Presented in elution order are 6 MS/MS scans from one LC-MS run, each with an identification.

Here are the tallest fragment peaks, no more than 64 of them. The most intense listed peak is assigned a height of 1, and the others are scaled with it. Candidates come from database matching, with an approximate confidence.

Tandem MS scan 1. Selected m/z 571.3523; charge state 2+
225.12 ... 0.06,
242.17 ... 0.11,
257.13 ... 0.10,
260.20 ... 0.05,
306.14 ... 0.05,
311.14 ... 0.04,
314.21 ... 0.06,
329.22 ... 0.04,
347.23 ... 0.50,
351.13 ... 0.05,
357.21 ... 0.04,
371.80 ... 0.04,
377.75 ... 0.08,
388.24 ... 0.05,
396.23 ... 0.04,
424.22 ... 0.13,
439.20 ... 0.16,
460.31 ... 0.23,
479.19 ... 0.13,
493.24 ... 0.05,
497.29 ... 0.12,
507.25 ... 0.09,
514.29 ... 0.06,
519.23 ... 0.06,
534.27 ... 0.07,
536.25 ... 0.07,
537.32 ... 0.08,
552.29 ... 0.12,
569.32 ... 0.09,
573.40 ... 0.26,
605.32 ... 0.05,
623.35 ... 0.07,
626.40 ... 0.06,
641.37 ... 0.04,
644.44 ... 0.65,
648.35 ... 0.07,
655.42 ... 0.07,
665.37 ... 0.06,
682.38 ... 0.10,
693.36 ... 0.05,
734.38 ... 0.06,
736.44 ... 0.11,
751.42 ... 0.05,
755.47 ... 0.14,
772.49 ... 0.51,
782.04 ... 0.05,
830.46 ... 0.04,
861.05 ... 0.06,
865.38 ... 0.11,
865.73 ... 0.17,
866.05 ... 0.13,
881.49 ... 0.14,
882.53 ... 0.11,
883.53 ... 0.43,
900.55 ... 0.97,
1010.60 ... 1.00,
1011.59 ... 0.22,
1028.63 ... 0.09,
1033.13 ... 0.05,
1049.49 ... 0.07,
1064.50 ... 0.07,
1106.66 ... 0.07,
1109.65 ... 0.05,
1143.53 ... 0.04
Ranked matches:
#1 IQQQALLSLK - 99%
Calculated mass: 1140.6867 Da
Bonds covered: 7 of 9
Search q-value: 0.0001
Taxon: Flavobacterium johnsoniae
Assignments:
225.12 ... 0.06 [b2-NH3],
242.17 ... 0.11 [unassigned],
257.13 ... 0.10 [internal-QQ],
260.20 ... 0.05 [y2],
306.14 ... 0.05 [unassigned],
311.14 ... 0.04 [unassigned],
314.21 ... 0.06 [y6-NH3++],
329.22 ... 0.04 [y3-H2O],
347.23 ... 0.50 [y3],
351.13 ... 0.05 [unassigned],
357.21 ... 0.04 [unassigned],
371.80 ... 0.04 [unassigned],
377.75 ... 0.08 [y7-H2O++],
388.24 ... 0.05 [unassigned],
396.23 ... 0.04 [unassigned],
424.22 ... 0.13 [unassigned],
439.20 ... 0.16 [unassigned],
460.31 ... 0.23 [y4],
479.19 ... 0.13 [unassigned],
493.24 ... 0.05 [unassigned],
497.29 ... 0.12 [unassigned],
507.25 ... 0.09 [unassigned],
514.29 ... 0.06 [unassigned],
519.23 ... 0.06 [unassigned],
534.27 ... 0.07 [unassigned],
536.25 ... 0.07 [unassigned],
537.32 ... 0.08 [unassigned],
552.29 ... 0.12 [b5-NH3],
569.32 ... 0.09 [b5],
573.40 ... 0.26 [y5],
605.32 ... 0.05 [unassigned],
623.35 ... 0.07 [unassigned],
626.40 ... 0.06 [unassigned],
641.37 ... 0.04 [unassigned],
644.44 ... 0.65 [y6],
648.35 ... 0.07 [unassigned],
655.42 ... 0.07 [unassigned],
665.37 ... 0.06 [b6-NH3],
682.38 ... 0.10 [b6],
693.36 ... 0.05 [unassigned],
734.38 ... 0.06 [unassigned],
736.44 ... 0.11 [unassigned],
751.42 ... 0.05 [unassigned],
755.47 ... 0.14 [y7-NH3],
772.49 ... 0.51 [y7],
782.04 ... 0.05 [unassigned],
830.46 ... 0.04 [unassigned],
861.05 ... 0.06 [unassigned],
865.38 ... 0.11 [unassigned],
865.73 ... 0.17 [unassigned],
866.05 ... 0.13 [unassigned],
881.49 ... 0.14 [unassigned],
882.53 ... 0.11 [y8-H2O],
883.53 ... 0.43 [y8-NH3],
900.55 ... 0.97 [y8],
1010.60 ... 1.00 [y9-H2O],
1011.59 ... 0.22 [y9-NH3],
1028.63 ... 0.09 [unassigned],
1033.13 ... 0.05 [unassigned],
1049.49 ... 0.07 [unassigned],
1064.50 ... 0.07 [unassigned],
1106.66 ... 0.07 [unassigned],
1109.65 ... 0.05 [unassigned],
1143.53 ... 0.04 [unassigned]

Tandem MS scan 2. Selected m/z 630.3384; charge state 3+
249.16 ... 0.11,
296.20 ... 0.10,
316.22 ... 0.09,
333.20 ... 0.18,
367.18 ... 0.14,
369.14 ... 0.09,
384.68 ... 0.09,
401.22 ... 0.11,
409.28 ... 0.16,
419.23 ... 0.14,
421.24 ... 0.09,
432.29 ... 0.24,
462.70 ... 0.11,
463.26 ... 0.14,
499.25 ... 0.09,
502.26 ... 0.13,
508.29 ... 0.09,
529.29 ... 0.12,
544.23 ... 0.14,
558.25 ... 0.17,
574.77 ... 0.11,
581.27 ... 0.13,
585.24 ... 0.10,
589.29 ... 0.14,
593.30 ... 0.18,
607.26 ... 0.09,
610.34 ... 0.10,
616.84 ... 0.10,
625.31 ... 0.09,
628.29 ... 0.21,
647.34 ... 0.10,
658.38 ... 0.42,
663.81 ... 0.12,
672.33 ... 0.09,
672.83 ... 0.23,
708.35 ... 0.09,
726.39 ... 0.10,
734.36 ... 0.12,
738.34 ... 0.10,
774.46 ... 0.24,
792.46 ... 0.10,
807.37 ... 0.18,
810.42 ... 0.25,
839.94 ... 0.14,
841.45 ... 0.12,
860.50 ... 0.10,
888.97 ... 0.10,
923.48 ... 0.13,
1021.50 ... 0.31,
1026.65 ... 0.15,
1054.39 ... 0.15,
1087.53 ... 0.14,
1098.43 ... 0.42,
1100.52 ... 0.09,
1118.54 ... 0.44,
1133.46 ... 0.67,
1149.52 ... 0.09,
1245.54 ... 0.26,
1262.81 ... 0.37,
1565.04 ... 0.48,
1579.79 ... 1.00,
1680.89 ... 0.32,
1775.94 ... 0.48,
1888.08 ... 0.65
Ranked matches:
#1 IPVLVIHDNDDPEVSVK - 90%
Calculated mass: 1887.9942 Da
Bonds covered: 5 of 16
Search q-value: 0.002
Taxon: Flavobacterium johnsoniae
Assignments:
249.16 ... 0.11 [unassigned],
296.20 ... 0.10 [unassigned],
316.22 ... 0.09 [unassigned],
333.20 ... 0.18 [unassigned],
367.18 ... 0.14 [unassigned],
369.14 ... 0.09 [unassigned],
384.68 ... 0.09 [unassigned],
401.22 ... 0.11 [unassigned],
409.28 ... 0.16 [unassigned],
419.23 ... 0.14 [unassigned],
421.24 ... 0.09 [unassigned],
432.29 ... 0.24 [y4],
462.70 ... 0.11 [unassigned],
463.26 ... 0.14 [unassigned],
499.25 ... 0.09 [unassigned],
502.26 ... 0.13 [unassigned],
508.29 ... 0.09 [unassigned],
529.29 ... 0.12 [unassigned],
544.23 ... 0.14 [unassigned],
558.25 ... 0.17 [unassigned],
574.77 ... 0.11 [unassigned],
581.27 ... 0.13 [unassigned],
585.24 ... 0.10 [unassigned],
589.29 ... 0.14 [unassigned],
593.30 ... 0.18 [unassigned],
607.26 ... 0.09 [unassigned],
610.34 ... 0.10 [unassigned],
616.84 ... 0.10 [unassigned],
625.31 ... 0.09 [unassigned],
628.29 ... 0.21 [unassigned],
647.34 ... 0.10 [unassigned],
658.38 ... 0.42 [y6],
663.81 ... 0.12 [unassigned],
672.33 ... 0.09 [unassigned],
672.83 ... 0.23 [unassigned],
708.35 ... 0.09 [unassigned],
726.39 ... 0.10 [unassigned],
734.36 ... 0.12 [unassigned],
738.34 ... 0.10 [unassigned],
774.46 ... 0.24 [unassigned],
792.46 ... 0.10 [unassigned],
807.37 ... 0.18 [unassigned],
810.42 ... 0.25 [unassigned],
839.94 ... 0.14 [y15++],
841.45 ... 0.12 [unassigned],
860.50 ... 0.10 [unassigned],
888.97 ... 0.10 [unassigned],
923.48 ... 0.13 [unassigned],
1021.50 ... 0.31 [unassigned],
1026.65 ... 0.15 [unassigned],
1054.39 ... 0.15 [unassigned],
1087.53 ... 0.14 [unassigned],
1098.43 ... 0.42 [unassigned],
1100.52 ... 0.09 [unassigned],
1118.54 ... 0.44 [unassigned],
1133.46 ... 0.67 [unassigned],
1149.52 ... 0.09 [unassigned],
1245.54 ... 0.26 [unassigned],
1262.81 ... 0.37 [unassigned],
1565.04 ... 0.48 [unassigned],
1579.79 ... 1.00 [y14],
1680.89 ... 0.32 [unassigned],
1775.94 ... 0.48 [y16],
1888.08 ... 0.65 [unassigned]

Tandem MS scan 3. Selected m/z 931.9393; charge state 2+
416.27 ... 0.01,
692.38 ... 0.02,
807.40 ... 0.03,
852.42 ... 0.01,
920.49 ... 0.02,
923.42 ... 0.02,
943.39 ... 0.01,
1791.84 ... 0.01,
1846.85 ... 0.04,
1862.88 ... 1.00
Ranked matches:
#1 APAENSNMQLDFEQIR - 90%
Calculated mass: 1861.8629 Da
Bonds covered: 5 of 15
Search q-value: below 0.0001
Taxon: Flavobacterium johnsoniae
Assignments:
416.27 ... 0.01 [y3],
692.38 ... 0.02 [y5],
807.40 ... 0.03 [y6],
852.42 ... 0.01 [unassigned],
920.49 ... 0.02 [y7],
923.42 ... 0.02 [p-NH3++],
943.39 ... 0.01 [b9],
1791.84 ... 0.01 [y15],
1846.85 ... 0.04 [unassigned],
1862.88 ... 1.00 [p]

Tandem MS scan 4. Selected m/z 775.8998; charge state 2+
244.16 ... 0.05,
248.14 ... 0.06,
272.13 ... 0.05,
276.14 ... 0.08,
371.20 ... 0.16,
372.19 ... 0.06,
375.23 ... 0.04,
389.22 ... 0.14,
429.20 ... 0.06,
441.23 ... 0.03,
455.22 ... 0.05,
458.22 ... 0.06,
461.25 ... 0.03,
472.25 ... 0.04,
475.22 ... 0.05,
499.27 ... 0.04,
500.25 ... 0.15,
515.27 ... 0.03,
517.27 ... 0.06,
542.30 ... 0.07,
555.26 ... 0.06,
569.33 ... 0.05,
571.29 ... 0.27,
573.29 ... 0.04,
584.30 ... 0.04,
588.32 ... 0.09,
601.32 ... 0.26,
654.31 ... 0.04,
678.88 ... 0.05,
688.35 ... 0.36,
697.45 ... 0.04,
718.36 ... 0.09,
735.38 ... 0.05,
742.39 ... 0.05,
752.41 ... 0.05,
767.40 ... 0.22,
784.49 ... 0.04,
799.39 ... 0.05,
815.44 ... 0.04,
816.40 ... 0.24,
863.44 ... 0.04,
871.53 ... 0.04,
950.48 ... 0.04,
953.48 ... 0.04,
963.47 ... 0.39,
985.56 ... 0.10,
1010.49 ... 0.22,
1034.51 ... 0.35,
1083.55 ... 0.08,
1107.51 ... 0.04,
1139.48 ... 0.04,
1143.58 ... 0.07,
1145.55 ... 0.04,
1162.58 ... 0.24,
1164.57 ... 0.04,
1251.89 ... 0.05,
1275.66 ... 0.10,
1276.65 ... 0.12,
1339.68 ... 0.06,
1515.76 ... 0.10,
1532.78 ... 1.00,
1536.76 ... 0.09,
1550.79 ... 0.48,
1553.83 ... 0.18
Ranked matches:
#1 QFLQAFQSPEVEK - 99%
Calculated mass: 1549.7777 Da
Bonds covered: 8 of 12
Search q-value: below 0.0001
Taxon: Flavobacterium johnsoniae
Assignments:
244.16 ... 0.05 [unassigned],
248.14 ... 0.06 [a2],
272.13 ... 0.05 [unassigned],
276.14 ... 0.08 [unassigned],
371.20 ... 0.16 [unassigned],
372.19 ... 0.06 [b3-NH3],
375.23 ... 0.04 [y3],
389.22 ... 0.14 [b3],
429.20 ... 0.06 [unassigned],
441.23 ... 0.03 [unassigned],
455.22 ... 0.05 [internal-PEVE],
458.22 ... 0.06 [unassigned],
461.25 ... 0.03 [unassigned],
472.25 ... 0.04 [unassigned],
475.22 ... 0.05 [unassigned],
499.27 ... 0.04 [b4-H2O],
500.25 ... 0.15 [b4-NH3],
515.27 ... 0.03 [unassigned],
517.27 ... 0.06 [b4],
542.30 ... 0.07 [unassigned],
555.26 ... 0.06 [unassigned],
569.33 ... 0.05 [unassigned],
571.29 ... 0.27 [b5-NH3],
573.29 ... 0.04 [y10-NH3++],
584.30 ... 0.04 [y5-NH3],
588.32 ... 0.09 [b5],
601.32 ... 0.26 [y5],
654.31 ... 0.04 [unassigned],
678.88 ... 0.05 [unassigned],
688.35 ... 0.36 [y6],
697.45 ... 0.04 [unassigned],
718.36 ... 0.09 [b6-NH3],
735.38 ... 0.05 [b6],
742.39 ... 0.05 [unassigned],
752.41 ... 0.05 [unassigned],
767.40 ... 0.22 [p-NH3++],
784.49 ... 0.04 [unassigned],
799.39 ... 0.05 [y7-NH3],
815.44 ... 0.04 [unassigned],
816.40 ... 0.24 [y7],
863.44 ... 0.04 [b7],
871.53 ... 0.04 [unassigned],
950.48 ... 0.04 [b8],
953.48 ... 0.04 [unassigned],
963.47 ... 0.39 [y8],
985.56 ... 0.10 [unassigned],
1010.49 ... 0.22 [unassigned],
1034.51 ... 0.35 [y9],
1083.55 ... 0.08 [unassigned],
1107.51 ... 0.04 [unassigned],
1139.48 ... 0.04 [unassigned],
1143.58 ... 0.07 [unassigned],
1145.55 ... 0.04 [y10-NH3],
1162.58 ... 0.24 [y10],
1164.57 ... 0.04 [unassigned],
1251.89 ... 0.05 [unassigned],
1275.66 ... 0.10 [b11],
1276.65 ... 0.12 [b11 M+1],
1339.68 ... 0.06 [unassigned],
1515.76 ... 0.10 [unassigned],
1532.78 ... 1.00 [unassigned],
1536.76 ... 0.09 [unassigned],
1550.79 ... 0.48 [p],
1553.83 ... 0.18 [unassigned]

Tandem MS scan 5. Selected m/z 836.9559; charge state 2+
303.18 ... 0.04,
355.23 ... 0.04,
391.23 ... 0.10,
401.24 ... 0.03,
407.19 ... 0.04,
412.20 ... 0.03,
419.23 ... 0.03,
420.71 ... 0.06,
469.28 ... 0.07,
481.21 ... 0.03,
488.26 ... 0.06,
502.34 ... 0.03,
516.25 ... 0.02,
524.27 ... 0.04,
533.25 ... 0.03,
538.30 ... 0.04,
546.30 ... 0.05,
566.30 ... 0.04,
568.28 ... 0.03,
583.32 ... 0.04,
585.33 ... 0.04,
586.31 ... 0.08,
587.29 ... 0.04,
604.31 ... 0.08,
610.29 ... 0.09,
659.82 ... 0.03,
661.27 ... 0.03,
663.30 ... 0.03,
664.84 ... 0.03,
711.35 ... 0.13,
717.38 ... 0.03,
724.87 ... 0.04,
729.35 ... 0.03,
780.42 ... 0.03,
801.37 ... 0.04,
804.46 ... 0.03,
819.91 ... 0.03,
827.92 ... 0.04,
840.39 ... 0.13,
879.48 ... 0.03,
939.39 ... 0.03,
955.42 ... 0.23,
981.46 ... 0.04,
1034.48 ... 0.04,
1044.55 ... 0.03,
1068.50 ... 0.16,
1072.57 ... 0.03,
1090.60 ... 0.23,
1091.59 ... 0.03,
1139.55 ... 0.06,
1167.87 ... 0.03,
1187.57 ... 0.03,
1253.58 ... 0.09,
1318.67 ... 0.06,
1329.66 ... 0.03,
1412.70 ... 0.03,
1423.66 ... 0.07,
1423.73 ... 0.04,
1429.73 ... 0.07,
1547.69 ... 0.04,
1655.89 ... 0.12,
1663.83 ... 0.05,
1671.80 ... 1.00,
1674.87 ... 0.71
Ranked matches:
#1 ILQNNPNFETTILR - 90%
Calculated mass: 1671.8944 Da
Bonds covered: 6 of 13
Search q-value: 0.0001
Taxon: Flavobacterium johnsoniae
Assignments:
303.18 ... 0.04 [unassigned],
355.23 ... 0.04 [b3],
391.23 ... 0.10 [unassigned],
401.24 ... 0.03 [unassigned],
407.19 ... 0.04 [unassigned],
412.20 ... 0.03 [unassigned],
419.23 ... 0.03 [unassigned],
420.71 ... 0.06 [unassigned],
469.28 ... 0.07 [b4],
481.21 ... 0.03 [unassigned],
488.26 ... 0.06 [y8-H2O++],
502.34 ... 0.03 [y4],
516.25 ... 0.02 [unassigned],
524.27 ... 0.04 [unassigned],
533.25 ... 0.03 [unassigned],
538.30 ... 0.04 [unassigned],
546.30 ... 0.05 [unassigned],
566.30 ... 0.04 [b5-NH3],
568.28 ... 0.03 [unassigned],
583.32 ... 0.04 [b5],
585.33 ... 0.04 [unassigned],
586.31 ... 0.08 [unassigned],
587.29 ... 0.04 [unassigned],
604.31 ... 0.08 [unassigned],
610.29 ... 0.09 [unassigned],
659.82 ... 0.03 [unassigned],
661.27 ... 0.03 [unassigned],
663.30 ... 0.03 [unassigned],
664.84 ... 0.03 [unassigned],
711.35 ... 0.13 [unassigned],
717.38 ... 0.03 [unassigned],
724.87 ... 0.04 [unassigned],
729.35 ... 0.03 [unassigned],
780.42 ... 0.03 [y13++],
801.37 ... 0.04 [unassigned],
804.46 ... 0.03 [unassigned],
819.91 ... 0.03 [unassigned],
827.92 ... 0.04 [unassigned],
840.39 ... 0.13 [unassigned],
879.48 ... 0.03 [y7],
939.39 ... 0.03 [unassigned],
955.42 ... 0.23 [unassigned],
981.46 ... 0.04 [unassigned],
1034.48 ... 0.04 [unassigned],
1044.55 ... 0.03 [unassigned],
1068.50 ... 0.16 [unassigned],
1072.57 ... 0.03 [y9-H2O],
1090.60 ... 0.23 [y9],
1091.59 ... 0.03 [unassigned],
1139.55 ... 0.06 [unassigned],
1167.87 ... 0.03 [unassigned],
1187.57 ... 0.03 [unassigned],
1253.58 ... 0.09 [unassigned],
1318.67 ... 0.06 [y11],
1329.66 ... 0.03 [unassigned],
1412.70 ... 0.03 [unassigned],
1423.66 ... 0.07 [unassigned],
1423.73 ... 0.04 [unassigned],
1429.73 ... 0.07 [y12-NH3],
1547.69 ... 0.04 [unassigned],
1655.89 ... 0.12 [unassigned],
1663.83 ... 0.05 [unassigned],
1671.80 ... 1.00 [unassigned],
1674.87 ... 0.71 [unassigned]
Likely co-fragmented peptide: TFGINALDETSGYQR, 2+, precursor 836.40. Ions: y2 303.18, b4 419.23, y5 610.29, y6 711.35, y7 840.39, y9 1068.50, y11 1253.58

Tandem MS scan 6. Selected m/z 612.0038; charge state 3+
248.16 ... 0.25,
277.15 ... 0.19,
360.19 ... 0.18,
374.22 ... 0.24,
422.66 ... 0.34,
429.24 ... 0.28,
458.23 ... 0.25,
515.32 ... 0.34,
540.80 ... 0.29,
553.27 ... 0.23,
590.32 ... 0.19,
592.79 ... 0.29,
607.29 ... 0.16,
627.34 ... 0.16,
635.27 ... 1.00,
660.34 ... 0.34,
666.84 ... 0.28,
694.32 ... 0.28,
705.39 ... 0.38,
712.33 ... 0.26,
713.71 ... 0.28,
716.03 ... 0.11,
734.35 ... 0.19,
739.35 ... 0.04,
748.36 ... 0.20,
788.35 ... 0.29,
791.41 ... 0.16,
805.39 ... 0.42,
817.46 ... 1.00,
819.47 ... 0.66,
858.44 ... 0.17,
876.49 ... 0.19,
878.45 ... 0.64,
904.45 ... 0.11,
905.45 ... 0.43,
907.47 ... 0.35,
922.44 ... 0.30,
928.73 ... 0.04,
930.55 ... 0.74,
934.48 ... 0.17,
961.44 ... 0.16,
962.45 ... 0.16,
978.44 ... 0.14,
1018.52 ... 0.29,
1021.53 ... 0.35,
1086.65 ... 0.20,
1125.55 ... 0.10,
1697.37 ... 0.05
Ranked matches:
#1 RDEAYIGVLIDDLITK - 90%
Calculated mass: 1832.9884 Da
Bonds covered: 6 of 15
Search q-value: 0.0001
Taxon: Flavobacterium johnsoniae
Assignments:
248.16 ... 0.25 [y2],
277.15 ... 0.19 [unassigned],
360.19 ... 0.18 [unassigned],
374.22 ... 0.24 [unassigned],
422.66 ... 0.34 [unassigned],
429.24 ... 0.28 [unassigned],
458.23 ... 0.25 [unassigned],
515.32 ... 0.34 [y9++],
540.80 ... 0.29 [unassigned],
553.27 ... 0.23 [unassigned],
590.32 ... 0.19 [unassigned],
592.79 ... 0.29 [unassigned],
607.29 ... 0.16 [a5],
627.34 ... 0.16 [unassigned],
635.27 ... 1.00 [b5],
660.34 ... 0.34 [unassigned],
666.84 ... 0.28 [unassigned],
694.32 ... 0.28 [unassigned],
705.39 ... 0.38 [unassigned],
712.33 ... 0.26 [unassigned],
713.71 ... 0.28 [unassigned],
716.03 ... 0.11 [unassigned],
734.35 ... 0.19 [unassigned],
739.35 ... 0.04 [unassigned],
748.36 ... 0.20 [b6],
788.35 ... 0.29 [b7-NH3],
791.41 ... 0.16 [unassigned],
805.39 ... 0.42 [b7],
817.46 ... 1.00 [y7],
819.47 ... 0.66 [unassigned],
858.44 ... 0.17 [unassigned],
876.49 ... 0.19 [unassigned],
878.45 ... 0.64 [unassigned],
904.45 ... 0.11 [b8],
905.45 ... 0.43 [unassigned],
907.47 ... 0.35 [unassigned],
922.44 ... 0.30 [unassigned],
928.73 ... 0.04 [unassigned],
930.55 ... 0.74 [y8],
934.48 ... 0.17 [unassigned],
961.44 ... 0.16 [unassigned],
962.45 ... 0.16 [unassigned],
978.44 ... 0.14 [unassigned],
1018.52 ... 0.29 [unassigned],
1021.53 ... 0.35 [unassigned],
1086.65 ... 0.20 [y10],
1125.55 ... 0.10 [unassigned],
1697.37 ... 0.05 [unassigned]

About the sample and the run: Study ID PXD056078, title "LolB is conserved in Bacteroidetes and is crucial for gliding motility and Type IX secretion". Source species: Flavobacterium johnsoniae. The proteins underwent trypsin digestion. Measurements were performed with timsTOF Pro as the instrument.